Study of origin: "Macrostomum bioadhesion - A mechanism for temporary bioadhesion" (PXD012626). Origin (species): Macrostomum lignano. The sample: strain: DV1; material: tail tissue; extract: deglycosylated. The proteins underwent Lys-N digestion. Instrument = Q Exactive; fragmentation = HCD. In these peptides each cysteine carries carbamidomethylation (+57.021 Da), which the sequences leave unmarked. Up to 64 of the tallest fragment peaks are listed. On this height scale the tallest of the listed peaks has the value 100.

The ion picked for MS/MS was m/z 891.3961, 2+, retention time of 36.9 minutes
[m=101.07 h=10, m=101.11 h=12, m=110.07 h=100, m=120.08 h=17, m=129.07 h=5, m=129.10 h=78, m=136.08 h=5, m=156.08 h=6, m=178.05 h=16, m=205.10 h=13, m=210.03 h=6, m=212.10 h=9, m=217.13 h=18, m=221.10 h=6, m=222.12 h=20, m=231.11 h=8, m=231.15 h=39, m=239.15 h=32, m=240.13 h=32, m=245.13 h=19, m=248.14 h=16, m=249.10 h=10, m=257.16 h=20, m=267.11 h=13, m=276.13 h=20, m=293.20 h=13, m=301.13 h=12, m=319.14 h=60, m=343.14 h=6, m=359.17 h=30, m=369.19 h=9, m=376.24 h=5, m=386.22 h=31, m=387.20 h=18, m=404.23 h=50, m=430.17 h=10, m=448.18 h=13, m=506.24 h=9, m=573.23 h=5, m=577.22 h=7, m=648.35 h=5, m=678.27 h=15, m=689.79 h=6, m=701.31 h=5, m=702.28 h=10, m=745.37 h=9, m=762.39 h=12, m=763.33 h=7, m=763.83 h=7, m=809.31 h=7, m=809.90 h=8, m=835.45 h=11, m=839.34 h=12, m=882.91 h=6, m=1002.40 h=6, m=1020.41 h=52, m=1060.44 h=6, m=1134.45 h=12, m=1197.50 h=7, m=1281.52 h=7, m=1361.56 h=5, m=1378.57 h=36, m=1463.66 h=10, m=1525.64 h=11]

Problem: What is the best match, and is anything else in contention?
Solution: KQFPFNPNMTEEHY [highly likely, 90%]

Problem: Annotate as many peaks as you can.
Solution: 101.07 -> immonium Q, 101.11 -> a1, 110.07 -> immonium H, 120.08 -> immonium F, 136.08 -> immonium Y, 212.10 -> internal NP, 217.13 -> internal FP-CO, 239.15 -> b2-H2O, 240.13 -> b2-NH3, 245.13 -> internal FP, 248.14 -> internal QF-CO, 249.10 -> internal EH-H2O, 257.16 -> b2, 267.11 -> internal EH, 276.13 -> internal QF, 301.13 -> y2-H2O, 319.14 -> y2, 343.14 -> internal PNM, 359.17 -> internal PFN, 376.24 -> a3, 386.22 -> b3-H2O, 387.20 -> b3-NH3, 404.23 -> b3, 430.17 -> y3-H2O, 448.18 -> y3, 506.24 -> internal FPFN, 573.23 -> internal PNMTE, 577.22 -> y4, 648.35 -> b5, 678.27 -> y5, 689.79 -> y11++, 701.31 -> internal PFNPNM, 702.28 -> internal PNMTEE, 745.37 -> b6-NH3, 762.39 -> b6, 763.33 -> y12++, 763.83 -> y12++ isotope, 809.31 -> y6, 1002.40 -> y8-H2O, 1020.41 -> y8, 1134.45 -> y9, 1281.52 -> y10, 1361.56 -> y11-NH3, 1378.57 -> y11, 1463.66 -> b12, 1525.64 -> y12

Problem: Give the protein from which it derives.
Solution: Arginine kinase (A0A1I8ILA6), residues 161 to 174; it is shared, with other genes numbering 6.